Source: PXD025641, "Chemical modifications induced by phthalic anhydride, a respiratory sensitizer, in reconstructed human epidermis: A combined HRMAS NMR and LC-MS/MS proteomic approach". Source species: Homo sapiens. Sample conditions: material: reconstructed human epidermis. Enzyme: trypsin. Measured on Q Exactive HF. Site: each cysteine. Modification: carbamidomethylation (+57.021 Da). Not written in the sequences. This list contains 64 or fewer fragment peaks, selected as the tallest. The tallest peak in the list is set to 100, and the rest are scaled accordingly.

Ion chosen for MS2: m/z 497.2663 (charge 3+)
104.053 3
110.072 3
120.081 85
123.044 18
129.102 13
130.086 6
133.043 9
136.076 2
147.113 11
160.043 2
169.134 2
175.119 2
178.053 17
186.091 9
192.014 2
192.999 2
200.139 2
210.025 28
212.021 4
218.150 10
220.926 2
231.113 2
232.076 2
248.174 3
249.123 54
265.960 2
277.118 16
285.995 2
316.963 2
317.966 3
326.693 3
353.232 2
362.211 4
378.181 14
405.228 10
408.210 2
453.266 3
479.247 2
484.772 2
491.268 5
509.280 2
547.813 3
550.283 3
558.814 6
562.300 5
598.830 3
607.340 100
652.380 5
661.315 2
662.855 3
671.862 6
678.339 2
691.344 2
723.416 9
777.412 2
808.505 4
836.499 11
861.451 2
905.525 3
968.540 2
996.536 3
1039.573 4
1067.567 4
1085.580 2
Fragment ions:
120.081 immonium F
129.102 y1-H2O
130.086 y1-NH3
133.043 immonium C(cam)
147.113 y1
200.139 y2-H2O
218.150 y2
232.076 internal CA
249.123 a2
277.118 b2
353.232 internal PVR
378.181 y3
405.228 y11^3
491.268 y4
509.280 y9^2
558.814 y10^2
562.300 y5
598.830 y11-NH3^2
607.340 y11^2
652.380 internal PVRGLE
662.855 y12-H2O^2
671.862 y12^2
691.344 y6
861.451 y8
Best match: FEPVRGLEAICAK
Reliability: confident
Also possible: none in contention
Modified residues: only the fixed ones | Elemental formula: C66H108N18O19S | Calculated mass: 1488.7759 Da | Share of listed intensity explained: 68% | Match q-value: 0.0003 | Source protein: Delta(24)-sterol reductase (DHCR24, Q15392) | Location: 242-254 | Measured neutral mass: 1488.777 Da